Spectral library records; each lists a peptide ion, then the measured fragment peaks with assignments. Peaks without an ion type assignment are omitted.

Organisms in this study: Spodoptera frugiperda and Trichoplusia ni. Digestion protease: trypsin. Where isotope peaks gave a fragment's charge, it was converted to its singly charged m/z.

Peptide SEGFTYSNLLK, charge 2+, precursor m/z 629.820
120.081 → 0.607 [imm F]
129.102 → 0.309 [y1-H2O]
130.086 → 0.177 [y1-NH3]
136.076 → 0.396 [imm Y]
147.113 → 0.310 [y1]
189.087 → 1.000 [a2]
199.071 → 0.056 [b2-H2O]
217.082 → 0.761 [b2]
256.092 → 0.074 [b3-H2O]
260.197 → 0.201 [y2]
274.103 → 0.422 [b3]
306.144 → 0.078 [GFT internal]
315.166 → 0.138 [SNL internal]
365.146 → 0.063 [YSN internal]
373.281 → 0.079 [y3]
478.231 → 0.057 [YSNL internal]
487.323 → 0.075 [y4]
574.357 → 0.204 [y5]
737.423 → 0.194 [y6]
838.468 → 0.314 [y7]
985.540 → 0.048 [y8]
1024.546 → 0.064 [y9-H2O]
1042.558 → 0.243 [y9]
Estimated probability: 0.99

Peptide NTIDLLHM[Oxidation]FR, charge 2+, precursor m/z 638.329
110.072 → 0.401 [imm H]
120.081 → 1.000 [imm F]
158.092 → 0.124 [y1-NH3]
175.119 → 0.469 [y1]
188.103 → 0.529 [a2]
198.087 → 0.406 [b2-H2O]
199.073 → 0.068 [b2-NH3]
216.098 → 0.574 [b2]
311.171 → 0.151 [b3-H2O]
312.150 → 0.094 [b3-NH3]
322.185 → 0.107 [y2]
330.166 → 0.101 [TID internal]
405.222 → 0.211 [y3-CH4SO]
426.194 → 0.092 [b4-H2O]
427.184 → 0.092 [b4-NH3]
444.208 → 0.141 [b4]
469.224 → 0.114 [y3]
542.284 → 0.491 [y4-CH4SO]
606.278 → 0.318 [y4]
655.368 → 0.362 [y5-CH4SO]
719.366 → 0.208 [y5]
768.452 → 0.413 [y6-CH4SO]
832.453 → 0.086 [y6]
883.477 → 0.953 [y7-CH4SO]
947.481 → 0.274 [y7]
1060.563 → 0.100 [y8]
Estimated probability: 0.99